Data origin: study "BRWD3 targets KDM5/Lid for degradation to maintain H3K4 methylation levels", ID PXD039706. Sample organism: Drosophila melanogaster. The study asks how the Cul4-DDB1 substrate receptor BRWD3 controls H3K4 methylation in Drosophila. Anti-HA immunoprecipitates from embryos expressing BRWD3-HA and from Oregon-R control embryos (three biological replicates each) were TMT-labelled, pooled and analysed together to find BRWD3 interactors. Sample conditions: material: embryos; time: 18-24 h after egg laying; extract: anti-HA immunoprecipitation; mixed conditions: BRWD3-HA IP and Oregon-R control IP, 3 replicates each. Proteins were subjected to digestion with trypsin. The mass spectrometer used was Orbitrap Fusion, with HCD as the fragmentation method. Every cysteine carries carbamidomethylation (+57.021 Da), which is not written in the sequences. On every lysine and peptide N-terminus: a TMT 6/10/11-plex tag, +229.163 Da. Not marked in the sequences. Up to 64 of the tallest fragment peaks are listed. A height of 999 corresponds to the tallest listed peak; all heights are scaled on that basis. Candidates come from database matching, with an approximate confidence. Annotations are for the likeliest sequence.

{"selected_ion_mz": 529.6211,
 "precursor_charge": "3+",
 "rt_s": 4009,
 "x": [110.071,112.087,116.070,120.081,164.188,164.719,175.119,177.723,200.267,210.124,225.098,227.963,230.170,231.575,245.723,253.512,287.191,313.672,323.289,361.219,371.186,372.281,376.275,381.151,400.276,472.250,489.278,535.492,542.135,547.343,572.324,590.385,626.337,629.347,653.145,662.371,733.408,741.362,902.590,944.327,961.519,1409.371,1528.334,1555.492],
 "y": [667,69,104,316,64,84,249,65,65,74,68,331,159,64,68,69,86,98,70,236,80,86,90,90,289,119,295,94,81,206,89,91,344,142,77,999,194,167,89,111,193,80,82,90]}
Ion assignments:
mz,ion
110.071,imm(H)
112.087,imm(R-NH3)
120.081,imm(F)
175.119,y1
230.170,tag ion
287.191,b1
313.672,y5²⁺
361.219,y3
371.186,y6²⁺
372.281,a2
381.151,int. DHQ
400.276,b2
472.250,y4-NH3
489.278,y4
547.343,b3
626.337,y5
662.371,b4
733.408,b5
741.362,y6
961.519,b7
Rank 1: GLFDALDHQSVR
Assignment confidence: 99%
Mods: only the fixed ones; Chemical formula: C67[13C]4H112N19[15N]O21; Calculated monoisotopic mass: 1585.8415 Da; Precursor mass error: -0.0 ppm; Backbone bonds with an ion: 10 of 11; Protein match: Cytochrome c1, heme protein, mitochondrial (Cyt-c1, Q9VRL0); Neutral mass: 1585.841 Da; Residues the ladder does not order: S10-V11